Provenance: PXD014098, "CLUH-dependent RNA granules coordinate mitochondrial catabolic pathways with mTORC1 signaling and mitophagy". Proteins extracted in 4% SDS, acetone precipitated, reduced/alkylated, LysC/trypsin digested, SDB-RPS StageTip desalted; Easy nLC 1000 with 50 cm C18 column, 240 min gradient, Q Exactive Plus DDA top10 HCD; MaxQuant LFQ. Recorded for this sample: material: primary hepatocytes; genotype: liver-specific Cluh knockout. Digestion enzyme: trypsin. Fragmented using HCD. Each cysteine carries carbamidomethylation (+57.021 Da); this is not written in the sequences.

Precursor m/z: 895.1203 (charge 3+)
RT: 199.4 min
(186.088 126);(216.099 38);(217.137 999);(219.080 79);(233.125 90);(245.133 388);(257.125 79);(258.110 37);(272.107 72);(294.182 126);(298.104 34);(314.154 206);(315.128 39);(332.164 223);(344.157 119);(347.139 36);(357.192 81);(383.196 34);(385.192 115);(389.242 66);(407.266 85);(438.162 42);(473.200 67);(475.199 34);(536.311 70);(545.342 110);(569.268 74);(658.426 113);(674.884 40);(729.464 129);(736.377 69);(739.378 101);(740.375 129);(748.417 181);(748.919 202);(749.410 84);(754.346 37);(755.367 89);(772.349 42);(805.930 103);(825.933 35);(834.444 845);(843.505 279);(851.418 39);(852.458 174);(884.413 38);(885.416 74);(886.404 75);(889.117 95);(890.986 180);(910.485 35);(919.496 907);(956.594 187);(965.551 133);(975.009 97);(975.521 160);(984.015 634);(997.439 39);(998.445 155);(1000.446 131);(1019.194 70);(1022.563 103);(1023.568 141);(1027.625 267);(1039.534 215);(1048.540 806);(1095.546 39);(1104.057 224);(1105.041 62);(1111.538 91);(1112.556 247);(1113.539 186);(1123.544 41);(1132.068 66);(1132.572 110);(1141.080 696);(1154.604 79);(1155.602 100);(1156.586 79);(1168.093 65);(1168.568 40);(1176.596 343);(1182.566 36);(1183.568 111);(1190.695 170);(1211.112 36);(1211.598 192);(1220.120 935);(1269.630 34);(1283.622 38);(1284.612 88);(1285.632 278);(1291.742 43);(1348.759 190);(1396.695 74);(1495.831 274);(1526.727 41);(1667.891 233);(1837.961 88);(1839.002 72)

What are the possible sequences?
* IMSAGQEEGIGDFGTYALNALRLEK	0.99

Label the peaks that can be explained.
{"y3": 389.242, "y4": 545.342, "y5": 658.426, "y6": 729.464, "y7": 843.505, "y8": 956.594, "y9": 1027.625, "y10": 1190.695, "y11": 1291.742, "y12": 1348.759, "y12(2+)": 674.884, "y13": 1495.831, "y13(2+)": 748.417, "y14(2+)": 805.930, "y15": 1667.891, "y15(2+)": 834.444, "y16(2+)": 890.986, "y17(2+)": 919.496, "y18(2+)": 984.015, "y19(2+)": 1048.540, "y20(2+)": 1112.556, "y21(2+)": 1141.080, "y22(2+)": 1176.596, "y23(2+)": 1220.120, "y24(2+)": 1285.632, "b2": 245.133, "b3": 332.164, "y15-17(2+)": 825.933, "y17-18(2+)": 910.485, "y18-18(2+)": 975.009, "y19-18(2+)": 1039.534, "y20-17(2+)": 1104.057, "y21-18(2+)": 1132.068, "y21-17(2+)": 1132.572, "y22-17(2+)": 1168.093, "y23-18(2+)": 1211.112, "y23-17(2+)": 1211.598, "b3-18": 314.154, "b4-18": 385.192, "a2": 217.137, "precursor-18(3+)": 889.117, "int(GQ)": 186.088, "int(SAG)": 216.099, "int(MS)": 219.080, "int(AGQ)": 257.125, "int(QE)": 258.110, "int(GQE)": 315.128, "int(SAGQ)": 344.157, "int(MSAG)": 347.139, "y13(2+) iso1": 748.919}

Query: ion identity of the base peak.
The identity of the m/z 217.137 peak is a2: the first 2 residues (IM), charge 1+, minus CO.

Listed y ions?
y3, y4, y5, y6, y7, y8, y9, y10, y11, y12, y13, y14, y15, y16, y17, y18, y19, y20, y21, y22, y23 and y24.

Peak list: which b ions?
b2 and b3.